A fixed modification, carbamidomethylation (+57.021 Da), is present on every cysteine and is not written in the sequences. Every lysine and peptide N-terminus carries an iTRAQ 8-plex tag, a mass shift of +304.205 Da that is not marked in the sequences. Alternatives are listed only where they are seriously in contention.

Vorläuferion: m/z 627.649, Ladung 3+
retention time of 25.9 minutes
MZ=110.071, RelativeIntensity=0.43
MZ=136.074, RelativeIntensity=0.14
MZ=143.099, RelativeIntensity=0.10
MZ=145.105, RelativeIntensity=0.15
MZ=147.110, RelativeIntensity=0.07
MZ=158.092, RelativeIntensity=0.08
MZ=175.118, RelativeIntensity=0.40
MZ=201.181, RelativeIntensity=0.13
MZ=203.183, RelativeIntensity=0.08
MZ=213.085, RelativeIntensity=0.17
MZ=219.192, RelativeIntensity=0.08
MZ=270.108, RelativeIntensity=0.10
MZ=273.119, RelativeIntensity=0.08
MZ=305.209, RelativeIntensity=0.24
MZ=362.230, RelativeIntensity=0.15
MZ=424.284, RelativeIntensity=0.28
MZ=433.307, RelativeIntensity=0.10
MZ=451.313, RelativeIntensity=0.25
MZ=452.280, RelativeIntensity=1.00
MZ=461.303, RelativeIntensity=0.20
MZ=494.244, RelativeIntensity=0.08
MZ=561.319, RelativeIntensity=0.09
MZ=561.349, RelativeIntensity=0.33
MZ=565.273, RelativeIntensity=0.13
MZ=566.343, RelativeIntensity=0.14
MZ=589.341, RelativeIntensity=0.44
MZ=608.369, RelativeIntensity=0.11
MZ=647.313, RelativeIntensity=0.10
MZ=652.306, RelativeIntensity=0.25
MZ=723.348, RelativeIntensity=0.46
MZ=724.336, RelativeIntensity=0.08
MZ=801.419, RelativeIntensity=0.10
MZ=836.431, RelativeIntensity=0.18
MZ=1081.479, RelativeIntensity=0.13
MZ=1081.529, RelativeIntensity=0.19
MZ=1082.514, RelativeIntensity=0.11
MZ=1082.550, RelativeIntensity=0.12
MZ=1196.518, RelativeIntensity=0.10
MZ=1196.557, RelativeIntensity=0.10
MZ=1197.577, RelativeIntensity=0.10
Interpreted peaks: {"y1": 175.118, "y4": 494.244, "y5": 565.273, "y6": 652.306, "y7": 723.348, "y8": 836.431, "y11": 1081.529, "b1": 452.280, "b2": 589.341, "y1-17": 158.092, "y2-17": 273.119, "a1": 424.284, "a2": 561.349, "H immonium": 110.071}
Likeliest peptide: FHPNGSTLASAGFDR
Probability correct: 0.90
Could also be: none found
Modifications: only the fixed ones; Calculated mass: 1879.9484 Da; Matched intensity: 57%; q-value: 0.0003; From protein: Uncharacterized protein (SNRNP40, A0ABI7YRE4); Residues: 75-89; Neutral mass: 1879.925 Da; Residues the ladder does not order: P3-N4, G5-T7, G12-D14

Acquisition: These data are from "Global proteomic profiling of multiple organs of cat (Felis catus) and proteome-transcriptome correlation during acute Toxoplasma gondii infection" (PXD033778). organism=Felis catus. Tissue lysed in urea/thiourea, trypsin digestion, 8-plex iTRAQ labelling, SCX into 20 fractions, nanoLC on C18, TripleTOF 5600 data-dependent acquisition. Sample details: time: 7 days post-infection. Cleaved with trypsin. The instrument was TripleTOF 5600.